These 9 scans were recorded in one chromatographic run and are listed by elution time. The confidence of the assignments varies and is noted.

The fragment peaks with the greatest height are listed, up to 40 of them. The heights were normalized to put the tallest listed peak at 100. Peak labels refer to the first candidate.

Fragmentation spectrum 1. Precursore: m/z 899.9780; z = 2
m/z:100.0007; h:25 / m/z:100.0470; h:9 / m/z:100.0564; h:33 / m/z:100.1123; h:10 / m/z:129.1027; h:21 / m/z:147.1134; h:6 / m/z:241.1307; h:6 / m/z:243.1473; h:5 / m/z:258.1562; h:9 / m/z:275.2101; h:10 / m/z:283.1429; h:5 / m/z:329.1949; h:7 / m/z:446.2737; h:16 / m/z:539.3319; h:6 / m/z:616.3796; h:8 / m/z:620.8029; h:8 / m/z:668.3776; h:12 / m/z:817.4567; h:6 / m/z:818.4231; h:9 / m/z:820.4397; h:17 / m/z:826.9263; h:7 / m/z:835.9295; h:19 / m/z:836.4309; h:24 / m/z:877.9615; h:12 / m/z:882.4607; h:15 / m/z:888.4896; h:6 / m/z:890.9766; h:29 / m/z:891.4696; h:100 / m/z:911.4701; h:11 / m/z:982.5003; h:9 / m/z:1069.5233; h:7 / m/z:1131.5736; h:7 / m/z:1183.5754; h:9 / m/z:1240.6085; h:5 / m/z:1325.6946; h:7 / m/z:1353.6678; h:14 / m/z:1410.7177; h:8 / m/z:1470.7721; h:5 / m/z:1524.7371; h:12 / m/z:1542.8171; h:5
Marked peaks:
129.1027 → y1-H2O
147.1134 → y1
241.1307 → b2-NH3
243.1473 → int NK
258.1562 → b2
275.2101 → y2
329.1949 → b3
446.2737 → y4
539.3319 → b5
616.3796 → y6
620.8029 → b12^2
668.3776 → b6
817.4567 → y8
818.4231 → b16-NH3^2
826.9263 → b16^2
888.4896 → y9
890.9766 → prec-H2O^2
891.4696 → prec-NH3^2
911.4701 → b8
982.5003 → b9
1069.5233 → b10
1131.5736 → y11
1183.5754 → b11
1240.6085 → b12
1325.6946 → a13
1353.6678 → b13
1410.7177 → b14
1470.7721 → y14
1524.7371 → b15
Interpretation: TRAPIENEASNGLGNKK
Posterior probability: 99%
Alternatives: none

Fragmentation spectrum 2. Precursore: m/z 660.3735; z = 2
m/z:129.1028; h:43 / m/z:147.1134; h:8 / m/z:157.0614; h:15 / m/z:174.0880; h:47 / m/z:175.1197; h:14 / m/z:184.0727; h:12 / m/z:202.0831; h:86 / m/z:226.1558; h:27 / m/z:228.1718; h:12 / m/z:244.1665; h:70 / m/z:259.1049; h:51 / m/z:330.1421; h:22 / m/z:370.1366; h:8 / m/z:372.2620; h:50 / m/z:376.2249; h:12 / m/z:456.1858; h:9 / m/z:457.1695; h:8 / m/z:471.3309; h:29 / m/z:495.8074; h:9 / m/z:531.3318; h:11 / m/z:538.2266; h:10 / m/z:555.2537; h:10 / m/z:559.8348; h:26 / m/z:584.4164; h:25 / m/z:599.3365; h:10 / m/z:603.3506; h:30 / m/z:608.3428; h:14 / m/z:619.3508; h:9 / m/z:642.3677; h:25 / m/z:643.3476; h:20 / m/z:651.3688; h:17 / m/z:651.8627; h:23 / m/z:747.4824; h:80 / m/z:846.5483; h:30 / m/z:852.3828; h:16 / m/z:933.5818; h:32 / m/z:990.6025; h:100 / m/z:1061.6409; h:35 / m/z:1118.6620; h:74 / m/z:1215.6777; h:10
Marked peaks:
129.1028 → y1-H2O
147.1134 → y1
174.0880 → a2
184.0727 → b2-H2O
202.0831 → b2
226.1558 → y2-H2O
228.1718 → int VK
244.1665 → y2
259.1049 → b3
330.1421 → b4
370.1366 → b5-NH3
372.2620 → y3
376.2249 → int VYI
456.1858 → b6-H2O
457.1695 → b6-NH3
471.3309 → y4
495.8074 → y9^2
555.2537 → b7-H2O
559.8348 → y11^2
584.4164 → y5
603.3506 → y12^2
651.3688 → prec-H2O^2
651.8627 → prec-NH3^2
747.4824 → y6
846.5483 → y7
933.5818 → y8
990.6025 → y9
1061.6409 → y10
1118.6620 → y11
Interpretation: NSGAGSVYIVKPK
Posterior probability: 99%
Alternatives: none

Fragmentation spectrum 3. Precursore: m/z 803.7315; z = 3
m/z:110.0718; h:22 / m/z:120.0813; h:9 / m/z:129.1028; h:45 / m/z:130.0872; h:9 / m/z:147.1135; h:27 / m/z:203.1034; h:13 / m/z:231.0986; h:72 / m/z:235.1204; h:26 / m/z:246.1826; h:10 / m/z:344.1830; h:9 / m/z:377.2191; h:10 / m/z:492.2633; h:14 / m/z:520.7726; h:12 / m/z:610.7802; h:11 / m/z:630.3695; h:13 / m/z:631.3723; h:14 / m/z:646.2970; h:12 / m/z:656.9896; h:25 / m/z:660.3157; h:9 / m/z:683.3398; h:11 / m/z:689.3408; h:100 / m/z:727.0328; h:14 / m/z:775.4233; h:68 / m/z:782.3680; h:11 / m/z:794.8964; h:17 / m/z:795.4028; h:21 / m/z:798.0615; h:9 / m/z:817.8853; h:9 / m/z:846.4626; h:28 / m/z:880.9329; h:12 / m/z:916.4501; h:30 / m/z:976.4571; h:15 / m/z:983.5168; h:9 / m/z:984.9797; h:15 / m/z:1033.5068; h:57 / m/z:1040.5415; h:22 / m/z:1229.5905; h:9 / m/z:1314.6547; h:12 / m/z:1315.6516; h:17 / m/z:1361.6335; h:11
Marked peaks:
110.0718 → imm H
120.0813 → imm F
129.1028 → y1-H2O
130.0872 → y1-NH3
147.1135 → y1
203.1034 → a2
231.0986 → b2
235.1204 → int PH
344.1830 → b3
492.2633 → y9^2
520.7726 → y10^2
689.3408 → y20^3
727.0328 → y21^3
775.4233 → y7
782.3680 → b15^2
798.0615 → prec-NH3^3
817.8853 → b16^2
846.4626 → y8
880.9329 → y17^2
916.4501 → y18^2
976.4571 → y19-NH3^2
983.5168 → y9
984.9797 → y19^2
1033.5068 → y20^2
1040.5415 → y10
Interpretation: TEIPHANDTSFGVGHAPLSTTEK
Posterior probability: 90%
Alternatives: none

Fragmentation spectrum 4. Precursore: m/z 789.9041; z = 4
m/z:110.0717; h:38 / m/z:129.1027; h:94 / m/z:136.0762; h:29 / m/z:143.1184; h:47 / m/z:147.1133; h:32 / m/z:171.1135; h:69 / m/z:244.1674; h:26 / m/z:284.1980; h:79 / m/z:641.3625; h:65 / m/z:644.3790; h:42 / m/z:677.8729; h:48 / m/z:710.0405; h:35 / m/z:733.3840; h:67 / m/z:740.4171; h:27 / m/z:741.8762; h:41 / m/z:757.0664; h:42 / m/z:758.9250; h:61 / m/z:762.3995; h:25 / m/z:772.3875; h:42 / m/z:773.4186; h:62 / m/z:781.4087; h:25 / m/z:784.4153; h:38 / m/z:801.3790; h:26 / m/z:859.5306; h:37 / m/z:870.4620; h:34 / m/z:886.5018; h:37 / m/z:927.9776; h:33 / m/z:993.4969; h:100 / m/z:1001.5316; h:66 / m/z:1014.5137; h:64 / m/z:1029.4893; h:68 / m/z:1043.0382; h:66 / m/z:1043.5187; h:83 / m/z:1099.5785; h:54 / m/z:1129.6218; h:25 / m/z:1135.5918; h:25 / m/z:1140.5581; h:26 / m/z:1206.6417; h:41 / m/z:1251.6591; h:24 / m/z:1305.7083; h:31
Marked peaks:
110.0717 → imm H
129.1027 → y1-H2O
147.1133 → y1
244.1674 → y2
641.3625 → y7
710.0405 → y20^3
801.3790 → b7
1029.4893 → b9
1140.5581 → b20^2
Interpretation: SRAEELDIDPGFAEDRDLHIHVPAGATPK
Posterior probability: 90%
Alternatives: none
Apparently also in the isolation window: VALVMDHFTPQKDIEAAQQVK (3+), giving b2 171.1135, b3 284.1980, y6 644.3790, y7 773.4186, y8 886.5018, y9 1001.5316, b9 1014.5137, y10 1129.6218

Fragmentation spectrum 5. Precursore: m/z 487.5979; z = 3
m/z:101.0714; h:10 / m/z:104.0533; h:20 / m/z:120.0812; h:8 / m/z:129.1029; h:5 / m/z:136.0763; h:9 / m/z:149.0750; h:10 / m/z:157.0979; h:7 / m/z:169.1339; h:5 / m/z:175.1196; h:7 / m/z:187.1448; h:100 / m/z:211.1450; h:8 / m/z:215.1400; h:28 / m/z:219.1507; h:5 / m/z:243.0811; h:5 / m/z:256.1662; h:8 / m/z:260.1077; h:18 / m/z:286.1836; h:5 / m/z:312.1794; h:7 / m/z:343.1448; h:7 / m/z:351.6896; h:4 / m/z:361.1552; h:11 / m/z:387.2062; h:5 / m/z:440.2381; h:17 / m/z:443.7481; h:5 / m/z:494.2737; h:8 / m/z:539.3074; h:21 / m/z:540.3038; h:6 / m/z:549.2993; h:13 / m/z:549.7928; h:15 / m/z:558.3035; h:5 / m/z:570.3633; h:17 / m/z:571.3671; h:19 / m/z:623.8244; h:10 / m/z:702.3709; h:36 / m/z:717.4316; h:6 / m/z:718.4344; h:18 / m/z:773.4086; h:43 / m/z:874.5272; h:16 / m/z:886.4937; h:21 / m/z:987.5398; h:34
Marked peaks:
101.0714 → imm Q
104.0533 → imm M
136.0763 → imm Y
175.1196 → y1
187.1448 → a2
215.1400 → b2
260.1077 → int MQ
312.1794 → y2
343.1448 → int MQT-H2O
351.6896 → y5^2
361.1552 → int MQT
387.2062 → y6^2
440.2381 → y3
443.7481 → y7^2
494.2737 → y8^2
539.3074 → y4
549.2993 → y9-H2O^2
549.7928 → y9-NH3^2
558.3035 → y9^2
623.8244 → y10^2
702.3709 → y5
773.4086 → y6
886.4937 → y7
987.5398 → y8
Interpretation: TLMQTLAYVQHR
Posterior probability: 99%
Alternatives: none

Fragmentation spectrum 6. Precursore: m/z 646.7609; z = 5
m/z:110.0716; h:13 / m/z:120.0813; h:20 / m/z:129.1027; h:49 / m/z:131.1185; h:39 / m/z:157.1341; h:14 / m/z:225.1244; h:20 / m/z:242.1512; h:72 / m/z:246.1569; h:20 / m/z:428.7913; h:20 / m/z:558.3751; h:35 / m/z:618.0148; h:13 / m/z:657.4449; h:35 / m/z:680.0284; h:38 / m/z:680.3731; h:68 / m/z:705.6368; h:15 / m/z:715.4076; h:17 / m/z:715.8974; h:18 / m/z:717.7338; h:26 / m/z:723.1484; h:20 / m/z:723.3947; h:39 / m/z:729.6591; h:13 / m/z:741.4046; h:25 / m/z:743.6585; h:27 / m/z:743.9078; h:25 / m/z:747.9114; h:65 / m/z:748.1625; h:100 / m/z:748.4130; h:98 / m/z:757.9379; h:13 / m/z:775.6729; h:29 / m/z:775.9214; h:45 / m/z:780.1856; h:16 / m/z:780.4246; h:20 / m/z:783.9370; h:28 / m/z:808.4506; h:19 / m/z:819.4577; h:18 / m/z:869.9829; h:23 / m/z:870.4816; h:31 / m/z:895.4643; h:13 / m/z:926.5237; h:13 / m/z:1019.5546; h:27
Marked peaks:
110.0716 → imm H
129.1027 → y1-H2O
225.1244 → b2-NH3
242.1512 → b2
428.7913 → y8^2
558.3751 → y5
618.0148 → y17^3
657.4449 → y6
715.4076 → y13^2
717.7338 → y20^3
741.4046 → y21^3
783.9370 → y14^2
819.4577 → y15^2
869.9829 → y16^2
870.4816 → y16^2 iso1
895.4643 → b9
926.5237 → y17^2
1019.5546 → y19^2
Interpretation: LQVATHSASLALGELTAHLTDDEAKVAAIRK
Posterior probability: 90%
Alternatives: none

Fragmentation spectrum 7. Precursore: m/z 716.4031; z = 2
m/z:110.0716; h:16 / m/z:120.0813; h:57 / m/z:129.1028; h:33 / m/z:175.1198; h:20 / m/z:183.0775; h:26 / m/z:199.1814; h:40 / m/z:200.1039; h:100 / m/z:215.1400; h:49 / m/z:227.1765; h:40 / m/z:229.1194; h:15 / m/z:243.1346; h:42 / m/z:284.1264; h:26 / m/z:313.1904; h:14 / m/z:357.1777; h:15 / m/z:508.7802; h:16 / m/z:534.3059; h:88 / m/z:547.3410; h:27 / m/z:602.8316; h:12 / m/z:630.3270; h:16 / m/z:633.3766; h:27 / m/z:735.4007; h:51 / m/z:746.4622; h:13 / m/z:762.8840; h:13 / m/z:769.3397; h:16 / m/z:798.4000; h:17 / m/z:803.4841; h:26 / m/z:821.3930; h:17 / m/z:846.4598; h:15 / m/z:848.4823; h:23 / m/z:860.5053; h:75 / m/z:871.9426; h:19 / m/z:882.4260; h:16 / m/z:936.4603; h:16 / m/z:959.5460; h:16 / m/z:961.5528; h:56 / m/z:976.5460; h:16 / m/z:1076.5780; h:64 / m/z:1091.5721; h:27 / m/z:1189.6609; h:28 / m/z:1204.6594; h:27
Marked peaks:
175.1198 → y1
215.1400 → a2
243.1346 → b2
534.3059 → y4
633.3766 → y5
746.4622 → y6
803.4841 → y7
860.5053 → y8
961.5528 → y9
1076.5780 → y10
1189.6609 → y11
Interpretation: ELLDTGGLVPYVR
Posterior probability: 99%
Alternatives: none
Apparently also in the isolation window: LLLDQLGMPFRK (2+), giving b2 227.1765, y4 547.3410, y6 735.4007, y7 848.4823, y8 976.5460, y9 1091.5721, y10 1204.6594

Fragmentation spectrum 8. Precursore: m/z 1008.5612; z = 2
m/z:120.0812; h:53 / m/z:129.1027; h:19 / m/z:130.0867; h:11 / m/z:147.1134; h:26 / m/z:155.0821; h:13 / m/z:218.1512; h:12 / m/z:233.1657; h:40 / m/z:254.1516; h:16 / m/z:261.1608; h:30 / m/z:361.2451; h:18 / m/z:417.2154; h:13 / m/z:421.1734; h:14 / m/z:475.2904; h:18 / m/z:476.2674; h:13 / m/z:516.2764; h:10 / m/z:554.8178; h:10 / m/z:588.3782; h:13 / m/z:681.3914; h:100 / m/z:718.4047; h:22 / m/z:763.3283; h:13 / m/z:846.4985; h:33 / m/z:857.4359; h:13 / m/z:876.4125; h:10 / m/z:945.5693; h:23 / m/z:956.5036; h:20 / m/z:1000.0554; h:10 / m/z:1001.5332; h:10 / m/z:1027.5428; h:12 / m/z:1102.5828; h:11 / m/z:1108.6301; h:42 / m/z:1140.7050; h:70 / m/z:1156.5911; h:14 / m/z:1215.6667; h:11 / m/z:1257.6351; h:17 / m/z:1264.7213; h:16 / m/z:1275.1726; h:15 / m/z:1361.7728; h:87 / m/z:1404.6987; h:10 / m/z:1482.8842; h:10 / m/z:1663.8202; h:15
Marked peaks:
120.0812 → imm F
129.1027 → y1-H2O
130.0867 → y1-NH3
147.1134 → y1
218.1512 → y2
421.1734 → b4
475.2904 → y5
588.3782 → y6
763.3283 → b7
876.4125 → b8
1140.7050 → y11
Interpretation: GTFDLNDIPEKVVIGSIAK
Posterior probability: 90%
Alternatives: none
Apparently also in the isolation window: FLSQPFHVAETFTGTPGVYVKLEDTIK (3+), giving b2 261.1608, y3 361.2451, y6 718.4047, y7 846.4985, b7 857.4359, y8 945.5693, b8 956.5036, b9 1027.5428, y9 1108.6301, b10 1156.5911, b11 1257.6351, y11 1264.7213, y12 1361.7728, b12 1404.6987, b15 1663.8202

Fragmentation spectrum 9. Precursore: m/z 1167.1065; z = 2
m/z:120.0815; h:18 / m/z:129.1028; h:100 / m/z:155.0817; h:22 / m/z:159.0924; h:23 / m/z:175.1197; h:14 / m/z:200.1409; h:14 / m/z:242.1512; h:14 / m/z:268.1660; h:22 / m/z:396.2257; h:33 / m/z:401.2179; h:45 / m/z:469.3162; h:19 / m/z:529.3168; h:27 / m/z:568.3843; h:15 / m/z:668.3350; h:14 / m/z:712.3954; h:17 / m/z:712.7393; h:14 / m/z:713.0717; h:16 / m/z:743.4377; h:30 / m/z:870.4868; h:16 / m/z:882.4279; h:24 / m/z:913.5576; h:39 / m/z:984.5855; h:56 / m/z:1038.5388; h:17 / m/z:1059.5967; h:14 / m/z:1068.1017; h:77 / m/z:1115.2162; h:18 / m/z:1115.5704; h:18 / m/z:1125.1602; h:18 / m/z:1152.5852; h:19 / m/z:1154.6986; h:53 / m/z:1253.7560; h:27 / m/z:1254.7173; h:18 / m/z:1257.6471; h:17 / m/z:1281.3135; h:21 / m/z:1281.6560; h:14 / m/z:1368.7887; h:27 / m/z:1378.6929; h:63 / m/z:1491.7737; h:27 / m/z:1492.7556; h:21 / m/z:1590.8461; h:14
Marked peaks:
120.0815 → imm F
175.1197 → y1
1378.6929 → y12
1491.7737 → y13
1590.8461 → y14
Interpretation: ADLASADVVLPSLDSLVESEFR
Posterior probability: 60%
Alternatives: none

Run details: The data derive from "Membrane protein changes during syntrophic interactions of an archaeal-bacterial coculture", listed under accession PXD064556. Organisms in this study: Nitratidesulfovibrio vulgaris str. Hildenborough and Methanococcus maripaludis S2. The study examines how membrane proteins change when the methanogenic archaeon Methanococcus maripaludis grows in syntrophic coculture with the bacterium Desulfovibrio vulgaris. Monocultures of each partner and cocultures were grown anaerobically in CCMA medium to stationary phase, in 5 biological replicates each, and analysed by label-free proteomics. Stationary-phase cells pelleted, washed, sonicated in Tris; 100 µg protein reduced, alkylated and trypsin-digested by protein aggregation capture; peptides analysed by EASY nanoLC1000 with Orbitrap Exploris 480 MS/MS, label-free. Sample details: material: whole cells; medium: CCMA medium, anaerobic, 37 °C; time: stationary phase. Protease: trypsin. MS2 spectra: HCD, acquired on Orbitrap Exploris 480.